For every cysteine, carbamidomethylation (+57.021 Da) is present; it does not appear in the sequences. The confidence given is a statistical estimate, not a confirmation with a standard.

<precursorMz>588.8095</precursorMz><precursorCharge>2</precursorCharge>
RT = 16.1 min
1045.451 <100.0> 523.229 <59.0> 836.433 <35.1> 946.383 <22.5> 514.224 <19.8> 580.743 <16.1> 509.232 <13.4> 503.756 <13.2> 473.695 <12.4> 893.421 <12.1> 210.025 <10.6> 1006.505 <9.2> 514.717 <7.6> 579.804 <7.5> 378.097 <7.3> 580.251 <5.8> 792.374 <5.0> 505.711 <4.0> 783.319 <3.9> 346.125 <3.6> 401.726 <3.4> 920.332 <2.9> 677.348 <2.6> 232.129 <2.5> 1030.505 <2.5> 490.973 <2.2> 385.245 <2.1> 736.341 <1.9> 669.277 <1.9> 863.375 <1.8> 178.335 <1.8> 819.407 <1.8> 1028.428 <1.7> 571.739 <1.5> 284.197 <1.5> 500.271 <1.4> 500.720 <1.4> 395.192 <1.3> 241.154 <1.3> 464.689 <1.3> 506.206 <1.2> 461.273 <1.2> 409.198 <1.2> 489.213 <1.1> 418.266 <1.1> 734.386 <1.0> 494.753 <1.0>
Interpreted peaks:
461.273: y(4)+
677.348: y(6)+ +SE
792.374: y(7)+ +D
893.421: y(8)+ +T
1006.505: y(9)+ +I
503.756: y(9)++
284.197: b(3)+ +AVI
385.245: b(4)+ +T
500.271: b(5)+ +D
1030.505: b(10)+
494.753: y(9)-H2O++
579.804: prec-H2O++
Match: AVITDSETNVK - strong, 90%
Chemical formula: C49H85N13O20 | Theoretical neutral mass: 1175.6034 Da | Matched intensity: 14% | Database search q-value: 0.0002 | Peptide ends: one end was not made by the enzyme | Order not fixed by the main ion series: A1-V2, S6-E7, T8-V10

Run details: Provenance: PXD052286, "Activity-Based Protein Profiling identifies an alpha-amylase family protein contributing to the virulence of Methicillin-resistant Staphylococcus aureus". Taxon: Staphylococcus aureus. Sample details: strain: USA300 JE2; material: cells; medium: tryptic soy agar with 100 mM MgCl2; time: 24 h growth; extract: streptavidin enrichment of probe-labelled proteins. The proteins underwent trypsin digestion. Fragmentation: CID; instrument: LTQ Orbitrap.